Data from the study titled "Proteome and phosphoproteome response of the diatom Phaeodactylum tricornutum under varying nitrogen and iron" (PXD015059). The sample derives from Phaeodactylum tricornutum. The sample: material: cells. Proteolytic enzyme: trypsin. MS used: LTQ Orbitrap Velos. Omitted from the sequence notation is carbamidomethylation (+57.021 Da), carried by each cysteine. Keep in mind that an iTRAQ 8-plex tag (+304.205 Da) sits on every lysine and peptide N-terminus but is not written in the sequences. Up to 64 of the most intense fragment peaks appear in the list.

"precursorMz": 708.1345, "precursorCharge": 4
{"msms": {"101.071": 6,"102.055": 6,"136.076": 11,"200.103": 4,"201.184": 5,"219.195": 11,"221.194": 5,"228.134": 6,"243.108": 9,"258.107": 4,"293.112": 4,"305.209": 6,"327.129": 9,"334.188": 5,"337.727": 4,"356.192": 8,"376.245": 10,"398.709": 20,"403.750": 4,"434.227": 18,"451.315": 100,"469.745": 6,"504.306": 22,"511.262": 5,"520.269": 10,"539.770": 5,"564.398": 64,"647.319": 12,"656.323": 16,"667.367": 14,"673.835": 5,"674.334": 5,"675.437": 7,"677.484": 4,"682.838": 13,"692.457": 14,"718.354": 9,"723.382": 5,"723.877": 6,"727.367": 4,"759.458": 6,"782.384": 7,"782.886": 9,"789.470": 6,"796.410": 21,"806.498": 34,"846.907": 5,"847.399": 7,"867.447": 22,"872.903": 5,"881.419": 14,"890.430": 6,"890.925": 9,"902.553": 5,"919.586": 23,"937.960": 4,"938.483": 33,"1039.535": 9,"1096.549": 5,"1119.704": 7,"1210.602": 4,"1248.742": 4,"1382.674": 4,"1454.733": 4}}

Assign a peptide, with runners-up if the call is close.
{"AQYEAATGNTAAQESILNQIK": "99%"}

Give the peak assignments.
y1+ (451.315) | y2+ (564.398) | y3+ (692.457) | y4+ (806.498) | y4++ (403.750) | y5+ (919.586) | y7+ (1119.704) | y8+ (1248.742) | b1+ (376.245) | b2+ (504.306) | b3+ (667.367) | b4+ (796.410) | b5+ (867.447) | b6+ (938.483) | b7+ (1039.535) | b8+ (1096.549) | b9+ (1210.602) | b11+ (1382.674) | y3-NH3+ (675.437) | y4-NH3+ (789.470) | y5-NH3+ (902.553) | int AQ (200.103) | int LN (228.134) | int NQ (243.108) | int QE (258.107) | int YE (293.112) | int LNQ (356.192) | Q immonium (101.071) | E immonium (102.055) | Y immonium (136.076) | cleaved tag (305.209)